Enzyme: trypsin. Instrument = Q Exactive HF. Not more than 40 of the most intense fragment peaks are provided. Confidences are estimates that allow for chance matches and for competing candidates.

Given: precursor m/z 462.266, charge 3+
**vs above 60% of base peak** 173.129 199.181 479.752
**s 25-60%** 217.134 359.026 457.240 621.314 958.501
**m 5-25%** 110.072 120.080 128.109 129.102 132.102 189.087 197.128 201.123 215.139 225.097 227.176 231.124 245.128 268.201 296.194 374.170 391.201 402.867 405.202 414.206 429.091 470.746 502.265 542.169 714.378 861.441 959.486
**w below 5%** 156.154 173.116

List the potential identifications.
LLTVPFEKHSTL - 0.99

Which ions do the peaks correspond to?
199.181,a2+
173.129,int TV-CO
479.752,y8++
217.134,int PF-CO
958.501,y8+
457.240,y4+
714.378,y6+
861.441,y7+
227.176,b2+
197.128,int VP
110.072,Imm-H
201.123,int TV
132.102,y1+
225.097,int HS
502.265,int PFEK
215.139,y2-H2O+
374.170,int PFE
245.128,int PF
189.087,int ST
120.080,Imm-F
470.746,y8-H2O++

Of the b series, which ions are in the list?
b2.

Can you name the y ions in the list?
y1, y4, y6, y7 and y8.

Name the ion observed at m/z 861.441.
That peak, m/z 861.441, is y7+: the last 7 residues (FEKHSTL), charge 1+.